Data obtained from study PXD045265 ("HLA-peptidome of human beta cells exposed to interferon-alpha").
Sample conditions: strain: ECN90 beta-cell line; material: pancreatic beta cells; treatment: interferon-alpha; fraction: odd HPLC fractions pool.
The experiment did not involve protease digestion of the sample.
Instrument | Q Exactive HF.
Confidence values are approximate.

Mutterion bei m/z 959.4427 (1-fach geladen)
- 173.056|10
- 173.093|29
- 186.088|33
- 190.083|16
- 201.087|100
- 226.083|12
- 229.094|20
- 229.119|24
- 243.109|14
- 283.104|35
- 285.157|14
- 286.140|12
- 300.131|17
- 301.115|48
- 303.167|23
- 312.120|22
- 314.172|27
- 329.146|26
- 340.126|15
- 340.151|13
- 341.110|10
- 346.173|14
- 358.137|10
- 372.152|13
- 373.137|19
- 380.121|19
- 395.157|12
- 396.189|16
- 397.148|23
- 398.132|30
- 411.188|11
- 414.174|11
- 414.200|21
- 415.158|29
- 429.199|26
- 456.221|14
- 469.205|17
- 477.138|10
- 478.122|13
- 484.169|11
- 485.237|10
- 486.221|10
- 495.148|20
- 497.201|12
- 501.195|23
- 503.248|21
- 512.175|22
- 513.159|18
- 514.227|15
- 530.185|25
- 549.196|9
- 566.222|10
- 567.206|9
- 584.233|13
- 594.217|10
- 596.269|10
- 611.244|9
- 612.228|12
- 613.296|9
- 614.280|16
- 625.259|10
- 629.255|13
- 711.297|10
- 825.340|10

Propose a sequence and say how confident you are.
AEIDGQNNV
Confidence in the match: 99%
Other contenders: none found

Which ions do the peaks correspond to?
m/z 173.09: a2
m/z 201.09: b2
m/z 286.14: int. IDG
m/z 300.13: int. GQN
m/z 301.12: int. DGQ
m/z 314.17: b3
m/z 346.17: y3
m/z 411.19: b4-H2O
m/z 414.17: int. GQNN
m/z 414.20: int. IDGQ
m/z 415.16: int. DGQN
m/z 429.20: b4
m/z 456.22: y4-H2O
m/z 486.22: b5
m/z 514.23: y5-NH3
m/z 596.27: b6-H2O
m/z 614.28: b6
m/z 629.26: y6-NH3
m/z 711.30: b7-NH3
m/z 825.34: b8-NH3

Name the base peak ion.
m/z 201.087: b2, the first 2 residues (AE), charge 1+.

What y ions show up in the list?
y3.

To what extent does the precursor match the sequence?
The calculated m/z comes out at 959.4429, for an error of -0.2 ppm.